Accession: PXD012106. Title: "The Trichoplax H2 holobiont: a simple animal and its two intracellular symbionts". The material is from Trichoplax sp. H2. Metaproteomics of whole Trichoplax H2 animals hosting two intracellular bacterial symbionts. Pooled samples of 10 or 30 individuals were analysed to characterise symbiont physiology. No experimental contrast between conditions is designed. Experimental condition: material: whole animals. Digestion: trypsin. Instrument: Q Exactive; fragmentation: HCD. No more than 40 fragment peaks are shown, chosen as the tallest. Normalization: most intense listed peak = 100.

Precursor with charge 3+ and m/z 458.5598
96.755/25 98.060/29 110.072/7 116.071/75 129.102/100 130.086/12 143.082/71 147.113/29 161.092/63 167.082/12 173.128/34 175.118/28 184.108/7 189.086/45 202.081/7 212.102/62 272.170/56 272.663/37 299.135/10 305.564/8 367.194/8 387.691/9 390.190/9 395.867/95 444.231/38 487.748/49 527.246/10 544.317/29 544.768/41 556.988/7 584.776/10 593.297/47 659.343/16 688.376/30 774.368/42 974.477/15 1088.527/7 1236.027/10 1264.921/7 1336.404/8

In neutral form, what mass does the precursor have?
Neutral mass = 3 × (m/z − 1.00728) = 1372.658 Da.

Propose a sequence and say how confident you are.
STPNSIDDSGKPR - 99%

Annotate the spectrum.
161.092  a2
175.118  y1
184.108  int. PN-CO
189.086  b2
202.081  int. NS
212.102  int. PN
272.170  y2
272.663  y5 2+
299.135  int. PNS
387.691  y7 2+
395.867  y11 3+
444.231  y8 2+
487.748  y9 2+
527.246  int. PNSID
544.317  y5
544.768  y10 2+
584.776  y11-NH3 2+
593.297  y11 2+
659.343  y6
774.368  y7
974.477  y9
1088.527  y10